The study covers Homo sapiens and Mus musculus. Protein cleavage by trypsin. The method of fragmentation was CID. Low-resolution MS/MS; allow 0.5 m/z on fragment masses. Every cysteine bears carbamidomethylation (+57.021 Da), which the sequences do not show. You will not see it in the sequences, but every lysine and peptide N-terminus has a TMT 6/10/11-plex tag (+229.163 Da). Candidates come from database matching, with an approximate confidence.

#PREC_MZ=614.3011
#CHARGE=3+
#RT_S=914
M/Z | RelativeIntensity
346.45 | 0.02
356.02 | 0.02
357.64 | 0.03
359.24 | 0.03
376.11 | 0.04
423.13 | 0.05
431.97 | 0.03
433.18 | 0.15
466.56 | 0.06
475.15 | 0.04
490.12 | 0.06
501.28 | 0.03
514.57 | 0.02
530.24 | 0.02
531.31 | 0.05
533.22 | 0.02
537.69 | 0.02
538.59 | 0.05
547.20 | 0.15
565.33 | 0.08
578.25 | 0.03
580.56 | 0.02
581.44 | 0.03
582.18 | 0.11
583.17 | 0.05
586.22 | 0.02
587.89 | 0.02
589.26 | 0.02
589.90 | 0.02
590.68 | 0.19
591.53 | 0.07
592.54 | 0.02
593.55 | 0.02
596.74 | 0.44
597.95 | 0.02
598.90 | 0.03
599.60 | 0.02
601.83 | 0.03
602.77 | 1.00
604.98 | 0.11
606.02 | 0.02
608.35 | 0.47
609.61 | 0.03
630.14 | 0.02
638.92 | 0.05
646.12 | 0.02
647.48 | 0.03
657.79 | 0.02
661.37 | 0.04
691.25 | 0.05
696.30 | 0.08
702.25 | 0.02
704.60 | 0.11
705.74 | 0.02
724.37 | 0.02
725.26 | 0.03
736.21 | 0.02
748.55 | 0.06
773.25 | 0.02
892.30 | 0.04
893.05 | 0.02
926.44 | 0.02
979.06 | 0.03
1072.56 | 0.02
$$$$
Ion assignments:
376.11 y(1)
433.18 y(2)
661.37 y(4)
475.15 y(7)++
531.31 b(3)
691.25 b(4)
892.30 b(6)
590.68 b(9)++
704.60 b(11)++
547.20 y(3) or b(8)++
582.18 b(9)-H2O++ or b(9)-NH3++
608.35 precursor-H2O+++
Sequences that fit:
  DSVCSNSNSNNGK (prob. 0.99)
Modifications: only the fixed ones
Calculated monoisotopic mass: 1839.8787 Da
Error: +1.5 ppm
Explained intensity: 32%
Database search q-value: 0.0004
Neutral mass: 1839.881 Da